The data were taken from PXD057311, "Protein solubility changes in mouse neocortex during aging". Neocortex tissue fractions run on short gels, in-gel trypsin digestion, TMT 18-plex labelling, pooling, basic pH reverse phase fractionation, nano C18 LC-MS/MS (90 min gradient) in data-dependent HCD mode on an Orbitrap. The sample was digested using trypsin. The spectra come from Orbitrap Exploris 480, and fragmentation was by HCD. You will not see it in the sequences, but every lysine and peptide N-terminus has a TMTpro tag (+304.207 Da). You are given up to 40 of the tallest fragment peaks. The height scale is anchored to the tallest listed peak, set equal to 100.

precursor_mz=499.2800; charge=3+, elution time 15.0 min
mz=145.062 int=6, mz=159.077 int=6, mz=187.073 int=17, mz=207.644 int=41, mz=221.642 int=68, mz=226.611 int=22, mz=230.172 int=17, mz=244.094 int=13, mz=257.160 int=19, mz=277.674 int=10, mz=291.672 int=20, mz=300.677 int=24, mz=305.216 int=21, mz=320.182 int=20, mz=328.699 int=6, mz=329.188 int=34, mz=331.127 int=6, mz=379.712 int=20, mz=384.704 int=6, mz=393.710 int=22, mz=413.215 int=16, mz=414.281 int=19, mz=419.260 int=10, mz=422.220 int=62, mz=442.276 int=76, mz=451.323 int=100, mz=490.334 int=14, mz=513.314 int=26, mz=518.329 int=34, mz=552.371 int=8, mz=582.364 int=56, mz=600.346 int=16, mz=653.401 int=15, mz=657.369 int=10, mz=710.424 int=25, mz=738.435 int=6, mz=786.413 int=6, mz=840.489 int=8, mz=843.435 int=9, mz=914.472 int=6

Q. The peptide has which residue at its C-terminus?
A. That is lysine (K).

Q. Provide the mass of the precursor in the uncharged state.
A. 1494.818 Da, from (m/z − 1.00728) × 3.

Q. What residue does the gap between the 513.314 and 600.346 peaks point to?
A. The two peaks differ by 87.032; this matches serine (S), residue mass 87.032.

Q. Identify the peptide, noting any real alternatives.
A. HASGEGAMK (prob. 0.99)

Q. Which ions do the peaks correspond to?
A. 145.06 (SG internal), 159.08 (AS internal), 187.07 (GE internal), 221.64 (b1^2), 244.09 (GEG internal), 257.16 (b2^2), 291.67 (b3-18^2), 300.68 (b3^2), 305.22 (tag ion), 320.18 (b4-18^2), 329.19 (b4^2), 331.13 (SGEG internal), 384.70 (b5-18^2), 393.71 (b5^2), 413.22 (b6-18^2), 414.28 (a1), 422.22 (b6^2), 442.28 (b1), 451.32 (y1), 513.31 (b2), 582.36 (y2), 600.35 (b3), 653.40 (y3), 657.37 (b4), 710.42 (y4), 786.41 (b5), 843.44 (b6), 914.47 (b7)

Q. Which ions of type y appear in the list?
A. y1, y2, y3 and y4.

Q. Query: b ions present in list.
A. b1, b2, b3, b4, b5, b6 and b7.